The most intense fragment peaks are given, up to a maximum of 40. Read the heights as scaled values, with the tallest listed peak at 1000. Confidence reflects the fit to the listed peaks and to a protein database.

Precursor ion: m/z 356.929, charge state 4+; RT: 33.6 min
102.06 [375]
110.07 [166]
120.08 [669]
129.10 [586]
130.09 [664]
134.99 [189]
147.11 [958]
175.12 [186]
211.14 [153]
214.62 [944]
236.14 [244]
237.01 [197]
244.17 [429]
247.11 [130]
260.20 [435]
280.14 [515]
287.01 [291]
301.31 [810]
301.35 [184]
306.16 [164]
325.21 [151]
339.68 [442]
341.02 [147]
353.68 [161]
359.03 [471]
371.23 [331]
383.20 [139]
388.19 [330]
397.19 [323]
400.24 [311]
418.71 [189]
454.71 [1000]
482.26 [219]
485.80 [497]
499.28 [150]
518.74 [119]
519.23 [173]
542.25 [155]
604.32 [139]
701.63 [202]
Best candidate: RRDMFSDEQLK
Match confidence: very strong
Elemental formula: C59H97N19O20S; Backbone bonds with an ion: 7 of 10; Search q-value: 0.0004; Source protein: Rho guanine nucleotide exchange factor 9 (Arhgef9, Q3UTH8); Protein positions: 136-146; Species: Mus musculus; Precursor neutral mass: 1423.687 Da; Order not shown by the fragments: R1-D3, E8-Q9
Fragment matches:
ion	m/z
y1	147.11
y2	260.20
b3++	214.62
b4++	280.14
b5++	353.68
b6++	397.19
b7++	454.71
y1-H2O	129.10
y1-NH3	130.09
y3-NH3	371.23
b4-NH3	542.25
b6-H2O++	388.19
a3	400.24
Imm-E	102.06
Imm-F	120.08

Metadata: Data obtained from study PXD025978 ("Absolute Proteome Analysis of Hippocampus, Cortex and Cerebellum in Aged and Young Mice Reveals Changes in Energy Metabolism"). The sample was obtained from Mus musculus. Peptides were generated by digestion with trypsin. MS2 spectra: HCD, acquired on Q Exactive HF.